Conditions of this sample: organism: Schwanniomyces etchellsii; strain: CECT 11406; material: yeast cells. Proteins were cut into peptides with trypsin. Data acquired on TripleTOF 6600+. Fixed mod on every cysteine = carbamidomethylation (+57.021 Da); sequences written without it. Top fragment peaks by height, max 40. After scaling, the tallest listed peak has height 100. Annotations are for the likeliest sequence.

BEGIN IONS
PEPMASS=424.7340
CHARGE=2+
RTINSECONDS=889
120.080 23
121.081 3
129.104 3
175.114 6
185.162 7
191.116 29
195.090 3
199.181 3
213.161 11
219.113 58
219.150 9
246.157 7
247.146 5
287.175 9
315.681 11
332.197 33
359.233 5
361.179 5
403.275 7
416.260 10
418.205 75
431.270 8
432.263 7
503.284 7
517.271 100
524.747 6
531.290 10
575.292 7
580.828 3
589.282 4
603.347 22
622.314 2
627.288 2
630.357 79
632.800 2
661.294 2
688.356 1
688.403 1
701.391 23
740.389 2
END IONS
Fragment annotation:
y3	361.179
y4	418.205
y5	517.271
y6	630.357
y6++	315.681
y7	701.391
b2	219.113
b3	332.197
b4	431.270
a2	191.116
int(IV)	213.161
immonium F	120.080
Ranking:
* FAIVGADR: near certain
Mods: none
Molecular formula: C38H61N11O11
Theoretical neutral mass: 847.4552 Da
Mass error: -2.1 ppm
Bonds covered: 5 of 7
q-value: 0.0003
Neutral mass: 847.453 Da
Residues whose order the peaks leave open: A6-R8